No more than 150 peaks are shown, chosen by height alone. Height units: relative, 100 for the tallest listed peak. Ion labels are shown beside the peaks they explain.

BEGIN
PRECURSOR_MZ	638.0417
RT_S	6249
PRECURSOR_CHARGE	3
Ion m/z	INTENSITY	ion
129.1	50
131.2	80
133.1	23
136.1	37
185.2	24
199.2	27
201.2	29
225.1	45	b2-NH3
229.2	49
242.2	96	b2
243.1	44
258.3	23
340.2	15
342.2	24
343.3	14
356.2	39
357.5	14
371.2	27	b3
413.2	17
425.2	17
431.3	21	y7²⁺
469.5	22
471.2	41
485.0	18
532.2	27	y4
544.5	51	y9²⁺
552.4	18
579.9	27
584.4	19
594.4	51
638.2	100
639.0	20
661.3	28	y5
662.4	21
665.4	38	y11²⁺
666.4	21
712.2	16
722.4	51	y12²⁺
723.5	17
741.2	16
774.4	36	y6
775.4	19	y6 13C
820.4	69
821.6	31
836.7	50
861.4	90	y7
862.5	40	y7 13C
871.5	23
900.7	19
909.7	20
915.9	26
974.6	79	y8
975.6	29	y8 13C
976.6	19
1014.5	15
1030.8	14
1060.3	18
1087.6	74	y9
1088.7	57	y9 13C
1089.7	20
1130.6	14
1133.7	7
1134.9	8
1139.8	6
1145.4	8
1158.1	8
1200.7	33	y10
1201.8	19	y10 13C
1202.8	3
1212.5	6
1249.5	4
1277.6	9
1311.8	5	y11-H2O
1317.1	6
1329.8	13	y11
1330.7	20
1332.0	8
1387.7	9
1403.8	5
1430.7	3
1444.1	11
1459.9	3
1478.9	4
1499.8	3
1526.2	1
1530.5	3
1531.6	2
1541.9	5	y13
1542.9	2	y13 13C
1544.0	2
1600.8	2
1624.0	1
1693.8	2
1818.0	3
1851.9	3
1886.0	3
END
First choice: LQEVIEILLSLEKQTR - 99%
Chemical formula: C85H150N22O27; Error: -0.4 ppm; Cleavages seen: 11 of 15; Order taken from the database: L1-Q2, K13-R16

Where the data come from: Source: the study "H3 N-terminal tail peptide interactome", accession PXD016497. The sample is from Xenopus laevis. Sample conditions: material: egg extract; extract: biotinylated H3.3 N-terminal tail peptide pull-down, streptavidin beads. The digestion used trypsin. Mass spectrometer: Orbitrap Fusion. Fragmentation method: HCD. MS2 resolution: low (0.5 m/z tolerance).